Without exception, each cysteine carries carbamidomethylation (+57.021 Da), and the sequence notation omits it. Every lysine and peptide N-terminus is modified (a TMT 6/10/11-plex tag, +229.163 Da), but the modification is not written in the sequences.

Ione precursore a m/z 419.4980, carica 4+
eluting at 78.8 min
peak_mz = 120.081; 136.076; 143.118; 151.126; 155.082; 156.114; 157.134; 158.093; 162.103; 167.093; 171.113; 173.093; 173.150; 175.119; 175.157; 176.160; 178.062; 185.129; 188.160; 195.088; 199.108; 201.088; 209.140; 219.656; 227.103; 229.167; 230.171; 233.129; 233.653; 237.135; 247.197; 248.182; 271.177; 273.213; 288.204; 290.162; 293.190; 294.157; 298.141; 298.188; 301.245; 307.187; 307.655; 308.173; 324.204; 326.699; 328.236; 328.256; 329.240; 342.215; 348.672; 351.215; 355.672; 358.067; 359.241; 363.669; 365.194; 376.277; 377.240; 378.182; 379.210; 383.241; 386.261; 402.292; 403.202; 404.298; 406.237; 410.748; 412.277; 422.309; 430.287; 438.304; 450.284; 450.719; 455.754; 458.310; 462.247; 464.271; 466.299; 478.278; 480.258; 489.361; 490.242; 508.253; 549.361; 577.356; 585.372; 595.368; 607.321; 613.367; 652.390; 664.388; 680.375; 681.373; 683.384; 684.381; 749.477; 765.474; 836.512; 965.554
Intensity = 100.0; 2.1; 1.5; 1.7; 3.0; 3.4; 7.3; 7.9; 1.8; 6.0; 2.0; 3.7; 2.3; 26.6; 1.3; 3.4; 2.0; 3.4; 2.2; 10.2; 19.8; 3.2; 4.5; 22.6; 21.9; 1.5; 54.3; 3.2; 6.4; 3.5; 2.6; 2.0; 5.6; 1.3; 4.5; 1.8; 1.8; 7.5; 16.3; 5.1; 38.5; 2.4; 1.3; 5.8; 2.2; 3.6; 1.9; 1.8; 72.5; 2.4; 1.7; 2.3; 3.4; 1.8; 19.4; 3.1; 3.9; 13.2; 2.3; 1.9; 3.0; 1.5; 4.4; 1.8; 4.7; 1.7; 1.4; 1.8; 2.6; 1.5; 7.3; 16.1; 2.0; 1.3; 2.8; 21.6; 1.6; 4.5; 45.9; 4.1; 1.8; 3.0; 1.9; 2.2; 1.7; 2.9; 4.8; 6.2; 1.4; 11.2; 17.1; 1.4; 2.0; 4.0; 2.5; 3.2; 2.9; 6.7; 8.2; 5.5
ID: VHFPEALGHVALR
Confidence in the match: 99%
Not ruled out: none in contention
Modifications: only the fixed ones
Intensity explained: 79%
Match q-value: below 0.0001
Organism: Mus musculus
Peaks accounted for:
y1 +R: 175.119
y2 +L: 288.204
y3 +A: 359.241
y4 +V: 458.310
y5 +H: 595.368
y5++: 298.188
y6 +G: 652.390
y6++: 326.699
y7 +L: 765.474
y7++: 383.241
y8 +A: 836.512
y9 +E: 965.554
b1 +V: 329.240
b2 +H: 466.299
b2++: 233.653
b3 +F: 613.367
b3++: 307.187
b6++ +PEA: 455.754
y1-NH3: 158.093
y2-NH3: 271.177
y3-NH3: 342.215
a1: 301.245
a2: 438.304
a3: 585.372
LG-CO internal: 143.118
AL-CO internal: 157.134
GH-CO internal: 167.093
LG internal: 171.113
EA-CO internal: 173.093
AL internal: 185.129
GH internal: 195.088
PE-CO internal: 199.108
EA internal: 201.088
HV-CO internal: 209.140
PE internal: 227.103
HV internal: 237.135
GHV internal: 294.157
PEA internal: 298.141
LGH internal: 308.173
GHVA internal: 365.194
ALGH internal: 379.210
imm. F: 120.081
cleaved tag: 230.171

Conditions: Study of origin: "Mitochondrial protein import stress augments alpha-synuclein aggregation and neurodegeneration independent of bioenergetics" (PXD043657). Sample from Mus musculus. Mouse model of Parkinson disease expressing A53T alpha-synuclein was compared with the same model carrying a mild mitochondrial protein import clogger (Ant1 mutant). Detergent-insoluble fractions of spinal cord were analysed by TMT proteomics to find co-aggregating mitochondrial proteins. Conditions of this sample: material: spinal cord, Triton X-100 insoluble fraction; extract: 0.5% Triton X-100 insoluble fraction. Protein digestion was performed with trypsin. The mass spectrometer was Orbitrap Fusion Lumos.